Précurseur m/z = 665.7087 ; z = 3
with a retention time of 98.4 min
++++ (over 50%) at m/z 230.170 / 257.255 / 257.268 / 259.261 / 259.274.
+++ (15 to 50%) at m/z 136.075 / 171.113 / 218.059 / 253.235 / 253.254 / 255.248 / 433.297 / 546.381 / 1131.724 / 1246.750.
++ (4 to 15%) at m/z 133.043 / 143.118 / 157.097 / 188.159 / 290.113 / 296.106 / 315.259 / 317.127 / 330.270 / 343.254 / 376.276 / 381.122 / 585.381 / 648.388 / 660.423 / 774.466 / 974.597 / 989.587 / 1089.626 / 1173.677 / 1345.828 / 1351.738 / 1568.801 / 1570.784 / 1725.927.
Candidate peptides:
* IGVGC[+57.0215]YVDK[+229.1629]NNLGK[+229.1629] 99%
Chemical formula: C82[13C]8H149N21[15N]2O25S; Share of listed intensity explained: 35%; Bond coverage: 10 of 13; Order not shown by the fragments: I1-G2, G4-Y6
Annotation: imm(C(cam)) 133.043; imm(Y) 136.075; a2 143.118; b2 171.113; cleaved tag 230.170; internal VGC[+57.0215] 317.127; y1 376.276; internal GC[+57.0215]Y 381.122; y2 433.297; y3 546.381; y4 660.423; y5 774.466; y6 1131.724; y7 1246.750; y8 1345.828; y11 1725.927

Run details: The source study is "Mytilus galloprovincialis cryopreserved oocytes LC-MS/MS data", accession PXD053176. Material from Mytilus galloprovincialis was analysed. Sample details: material: oocytes; multiplexed conditions: seawater control, DMSO 1.5 M, ethylene glycol 1.5 M, each cryoprotectant with flash freezing or monitored slow freezing; fraction: 5. The proteins were cleaved with trypsin. The instrument used was LTQ Orbitrap Elite.